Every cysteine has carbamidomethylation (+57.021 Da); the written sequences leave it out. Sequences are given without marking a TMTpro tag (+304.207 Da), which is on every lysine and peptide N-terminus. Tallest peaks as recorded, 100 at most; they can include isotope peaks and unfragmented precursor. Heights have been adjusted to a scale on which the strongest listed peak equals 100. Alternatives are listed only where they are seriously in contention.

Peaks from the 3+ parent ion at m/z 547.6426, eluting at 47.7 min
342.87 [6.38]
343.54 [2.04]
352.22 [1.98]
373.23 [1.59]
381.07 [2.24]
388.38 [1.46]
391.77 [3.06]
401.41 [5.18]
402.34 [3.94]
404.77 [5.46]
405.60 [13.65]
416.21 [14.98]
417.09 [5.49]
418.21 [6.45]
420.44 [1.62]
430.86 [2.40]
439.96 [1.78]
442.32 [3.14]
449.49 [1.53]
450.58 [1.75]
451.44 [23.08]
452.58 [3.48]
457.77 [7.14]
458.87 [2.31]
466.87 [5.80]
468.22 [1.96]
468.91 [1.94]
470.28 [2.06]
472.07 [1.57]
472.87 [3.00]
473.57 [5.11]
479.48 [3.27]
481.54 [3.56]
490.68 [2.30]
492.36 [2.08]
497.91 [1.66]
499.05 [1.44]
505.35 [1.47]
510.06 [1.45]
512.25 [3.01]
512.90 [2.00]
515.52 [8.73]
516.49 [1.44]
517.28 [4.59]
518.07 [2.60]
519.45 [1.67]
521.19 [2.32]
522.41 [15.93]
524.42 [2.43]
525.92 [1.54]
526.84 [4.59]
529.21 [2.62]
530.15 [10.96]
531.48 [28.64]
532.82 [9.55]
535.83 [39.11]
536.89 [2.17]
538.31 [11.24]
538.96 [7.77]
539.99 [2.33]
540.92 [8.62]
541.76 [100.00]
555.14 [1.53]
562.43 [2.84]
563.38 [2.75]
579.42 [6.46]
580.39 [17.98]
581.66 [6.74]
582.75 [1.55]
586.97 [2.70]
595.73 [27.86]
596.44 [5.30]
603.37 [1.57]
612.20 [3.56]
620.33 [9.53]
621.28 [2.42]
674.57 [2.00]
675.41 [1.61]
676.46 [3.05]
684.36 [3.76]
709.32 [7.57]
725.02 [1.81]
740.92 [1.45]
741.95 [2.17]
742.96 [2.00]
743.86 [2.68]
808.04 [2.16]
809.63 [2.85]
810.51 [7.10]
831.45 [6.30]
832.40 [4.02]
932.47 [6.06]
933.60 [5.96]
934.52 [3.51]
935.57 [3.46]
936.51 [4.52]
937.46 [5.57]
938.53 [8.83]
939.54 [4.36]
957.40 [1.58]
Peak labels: 451.44 y1 +K | 580.39 y2 +E | 810.51 y4 +TE | 405.60 y4++ | 442.32 b1 +H | 684.36 b3 +LE | 831.45 b4 +F | 416.21 b4++ | 932.47 b5 +T | 531.48 b6++ +E | 595.73 b7++ +E | 538.31 b2-NH3 | 522.41 b6-H2O++ | 541.76 prec-H2O+++ | 452.58 y1 isotope | 832.40 b4 isotope
Ranking: {"HLEFTEEK": "secure"}
Molecular formula: C62[13C]14H119N13[15N]4O22; Calculated mass: 1639.9067 Da; Matched intensity: 46%; Bond coverage: 6 of 7; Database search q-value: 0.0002; Species: Homo sapiens; Observed mass: 1639.906 Da; Stretches of unproven order: L2-E3

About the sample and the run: The sample was obtained from Homo sapiens. The study maps ERK-dependent protein and phosphosite changes in KRAS mutant pancreatic cancer cell lines treated with the selective ERK1/2 inhibitor SCH772984 or DMSO for 1 and 24 h. Each cell line forms one TMTpro 16-plex set (quadruplicates per condition and time), fractionated by high-pH reversed phase and analysed for global proteome and Fe-NTA/TiO2-enriched phosphoproteome. The sample: material: cultured cells; health: pancreatic ductal adenocarcinoma (KRAS mutant); extract: total peptides (global proteome); multiplexed conditions: SCH772984 1 uM vs vehicle (DMSO), 1 h and 24 h; fraction: 16. The proteins were cleaved with trypsin. Spectra were acquired by CID fragmentation; the instrument was Orbitrap Fusion Lumos. The fragment scans are low resolution (about ±0.5 m/z).